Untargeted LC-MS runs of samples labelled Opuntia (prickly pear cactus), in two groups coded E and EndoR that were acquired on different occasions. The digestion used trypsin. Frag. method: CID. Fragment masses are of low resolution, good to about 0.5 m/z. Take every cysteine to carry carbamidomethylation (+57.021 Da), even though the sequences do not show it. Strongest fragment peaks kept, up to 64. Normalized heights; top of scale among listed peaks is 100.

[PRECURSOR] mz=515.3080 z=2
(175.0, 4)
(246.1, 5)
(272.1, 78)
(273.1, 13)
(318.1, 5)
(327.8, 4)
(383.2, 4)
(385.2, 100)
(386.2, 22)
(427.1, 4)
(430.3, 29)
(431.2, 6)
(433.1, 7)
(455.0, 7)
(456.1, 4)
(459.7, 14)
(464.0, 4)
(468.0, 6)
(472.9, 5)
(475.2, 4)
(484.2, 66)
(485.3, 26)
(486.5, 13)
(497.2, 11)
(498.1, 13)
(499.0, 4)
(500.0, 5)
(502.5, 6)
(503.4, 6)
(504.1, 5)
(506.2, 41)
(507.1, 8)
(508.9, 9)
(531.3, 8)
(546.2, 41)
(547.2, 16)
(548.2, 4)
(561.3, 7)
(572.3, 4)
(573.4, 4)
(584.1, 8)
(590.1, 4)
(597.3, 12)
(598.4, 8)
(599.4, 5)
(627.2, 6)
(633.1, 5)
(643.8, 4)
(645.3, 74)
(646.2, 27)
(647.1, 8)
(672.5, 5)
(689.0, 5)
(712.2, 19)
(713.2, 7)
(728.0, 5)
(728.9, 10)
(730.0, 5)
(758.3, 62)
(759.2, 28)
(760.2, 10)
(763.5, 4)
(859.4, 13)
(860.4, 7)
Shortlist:
1. GLFDLVLPR 99%
PTMs: none
Molecular formula: C49H80N12O12
Calculated monoisotopic mass: 1028.6019 Da
Precursor mass error: -0.4 ppm
Residues the ladder does not order: G1-L2
Explained peaks: y3 (385.2); y2 (272.1); b6 (645.3); y4 (484.2); b7 (758.3); b5 (546.2); precursor-H2O++ (506.2); y7++ (430.3); b7 iso1 (759.2); b6 iso1 (646.2); y4 iso1 (485.3); y3 iso1 (386.2); y6 (712.2); b5 iso1 (547.2); y7 (859.4); y5 (597.3); y7 iso1 (860.4); y6 iso1 (713.2); b4 (433.1); b6-H2O (627.2); b3 (318.1); y1 (175.0)